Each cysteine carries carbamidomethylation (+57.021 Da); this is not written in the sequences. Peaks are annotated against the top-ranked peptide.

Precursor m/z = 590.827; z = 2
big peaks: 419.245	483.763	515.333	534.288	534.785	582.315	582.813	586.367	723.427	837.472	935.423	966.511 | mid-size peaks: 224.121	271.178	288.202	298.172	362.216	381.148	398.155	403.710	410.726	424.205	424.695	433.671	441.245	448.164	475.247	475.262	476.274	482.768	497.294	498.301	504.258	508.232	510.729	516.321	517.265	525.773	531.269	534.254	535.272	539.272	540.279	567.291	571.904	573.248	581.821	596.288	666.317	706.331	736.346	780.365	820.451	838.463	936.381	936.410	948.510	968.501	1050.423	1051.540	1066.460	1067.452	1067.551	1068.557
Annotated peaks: 534.79 (y9++ M+1), 534.29 (y9++), 586.37 (y5), 723.43 (y6), 515.33 (y4), 837.47 (y7), 966.51 (y8), 582.81 (precursor-NH3++ M+1), 483.76 (y8++), 582.32 (precursor-NH3++), 419.25 (y7++), 1068.56 (y9 M+1), 525.77 (y9-NH3++), 581.82 (precursor-H2O++), 1067.55 (y9), 475.25 (y8-NH3++), 498.30 (y4-NH3), 410.73 (y7-NH3++), 948.51 (y8-H2O), 666.32 (b6), 362.22 (y6++), 271.18 (y2-NH3), 820.45 (y7-NH3), 780.37 (b7), 288.20 (y2)
Peptide: ITENHANLLR
Reliability: firm
Modifications: none; Calculated mass: 1179.6360 Da; Share of listed intensity explained: 68%; Cleavages seen: 8 of 9; Precursor neutral mass: 1179.639 Da; Stretches of unproven order: L9-R10

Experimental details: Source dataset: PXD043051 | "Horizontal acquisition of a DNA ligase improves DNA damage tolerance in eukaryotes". The biological source of the sample is Adineta vaga. Experimental condition: material: whole animal soluble protein extract. Proteins were cut into peptides with trypsin. Measured on timsTOF Pro.